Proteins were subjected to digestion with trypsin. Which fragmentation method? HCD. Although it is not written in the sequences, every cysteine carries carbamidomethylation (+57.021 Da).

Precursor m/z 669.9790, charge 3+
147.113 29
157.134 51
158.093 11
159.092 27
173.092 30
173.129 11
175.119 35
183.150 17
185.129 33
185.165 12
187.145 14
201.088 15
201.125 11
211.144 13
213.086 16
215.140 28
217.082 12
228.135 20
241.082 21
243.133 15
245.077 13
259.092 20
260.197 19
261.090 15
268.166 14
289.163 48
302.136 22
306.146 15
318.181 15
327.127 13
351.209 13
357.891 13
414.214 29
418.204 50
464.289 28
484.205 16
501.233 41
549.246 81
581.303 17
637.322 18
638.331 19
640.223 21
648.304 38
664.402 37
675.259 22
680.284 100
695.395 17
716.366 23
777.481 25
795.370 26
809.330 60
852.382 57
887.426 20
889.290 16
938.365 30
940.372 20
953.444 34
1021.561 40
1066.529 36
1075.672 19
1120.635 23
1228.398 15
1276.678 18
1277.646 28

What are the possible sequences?
ALLNWLEETEEMMENR 0.99

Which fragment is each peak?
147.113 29 unassigned
157.134 51 a2
158.093 11 y1-NH3
159.092 27 Imm-W
173.092 30 unassigned
173.129 11 unassigned
175.119 35 y1
183.150 17 unassigned
185.129 33 b2
185.165 12 unassigned
187.145 14 unassigned
201.088 15 unassigned
201.125 11 unassigned
211.144 13 unassigned
213.086 16 unassigned
215.140 28 unassigned
217.082 12 unassigned
228.135 20 unassigned
241.082 21 unassigned
243.133 15 unassigned
245.077 13 unassigned
259.092 20 unassigned
260.197 19 unassigned
261.090 15 unassigned
268.166 14 unassigned
289.163 48 y2
302.136 22 unassigned
306.146 15 unassigned
318.181 15 unassigned
327.127 13 unassigned
351.209 13 unassigned
357.891 13 unassigned
414.214 29 internal LNW
418.204 50 y3
464.289 28 unassigned
484.205 16 unassigned
501.233 41 unassigned
549.246 81 y4
581.303 17 unassigned
637.322 18 unassigned
638.331 19 unassigned
640.223 21 unassigned
648.304 38 unassigned
664.402 37 unassigned
675.259 22 unassigned
680.284 100 y5
695.395 17 unassigned
716.366 23 unassigned
777.481 25 unassigned
795.370 26 unassigned
809.330 60 y6
852.382 57 unassigned
887.426 20 unassigned
889.290 16 unassigned
938.365 30 y7
940.372 20 unassigned
953.444 34 unassigned
1021.561 40 unassigned
1066.529 36 unassigned
1075.672 19 unassigned
1120.635 23 unassigned
1228.398 15 unassigned
1276.678 18 unassigned
1277.646 28 unassigned

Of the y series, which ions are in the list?
y1, y2, y3, y4, y5, y6 and y7.